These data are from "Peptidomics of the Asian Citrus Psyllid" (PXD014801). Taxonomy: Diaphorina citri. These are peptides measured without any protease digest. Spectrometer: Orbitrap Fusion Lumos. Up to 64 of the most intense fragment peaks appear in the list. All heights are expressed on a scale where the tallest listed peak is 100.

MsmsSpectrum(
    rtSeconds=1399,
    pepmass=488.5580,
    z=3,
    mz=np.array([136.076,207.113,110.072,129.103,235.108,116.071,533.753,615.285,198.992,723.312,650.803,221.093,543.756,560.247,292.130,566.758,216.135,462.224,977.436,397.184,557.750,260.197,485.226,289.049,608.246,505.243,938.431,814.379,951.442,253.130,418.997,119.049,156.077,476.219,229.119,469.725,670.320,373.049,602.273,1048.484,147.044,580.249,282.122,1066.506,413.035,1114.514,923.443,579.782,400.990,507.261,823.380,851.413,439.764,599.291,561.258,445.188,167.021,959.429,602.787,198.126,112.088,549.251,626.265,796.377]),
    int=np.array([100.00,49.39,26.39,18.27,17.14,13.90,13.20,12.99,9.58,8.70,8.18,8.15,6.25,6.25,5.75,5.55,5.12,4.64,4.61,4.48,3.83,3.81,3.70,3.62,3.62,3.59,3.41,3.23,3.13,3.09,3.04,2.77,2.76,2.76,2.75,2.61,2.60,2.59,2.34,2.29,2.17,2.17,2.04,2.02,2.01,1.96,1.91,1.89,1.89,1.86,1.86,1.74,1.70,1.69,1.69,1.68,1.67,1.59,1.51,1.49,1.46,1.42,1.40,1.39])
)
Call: YAYGASKYYGSHP
Est. probability: 99%
Alternative assignments: none close
Elemental formula: C69H90N16O20
Theoretical neutral mass: 1462.6517 Da
Precursor error: +0.3 ppm
Matched intensity: 70%
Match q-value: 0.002
From protein: Cuticle protein 12.5-like isoform X1 (LOC103514025, A0A1S3D9B9)
Protein positions: 185-197
Measured neutral mass: 1462.652 Da
Fragment ions: immonium H = 110.072; y1 = 116.071; immonium Y = 136.076; internal SK-18 = 198.126; a2 = 207.113; internal SK = 216.135; internal YG = 221.093; b2 = 235.108; y2 = 253.130; internal GSH = 282.122; internal AYG = 292.130; y4 = 397.184; y8^2+ = 469.725; y9^2+ = 505.243; y10^2+ = 533.753; y5 = 560.247; y11^2+ = 615.285; y12^2+ = 650.803; y6 = 723.312; y7 = 851.413; y8 = 938.431; y10-18 = 1048.484; y10 = 1066.506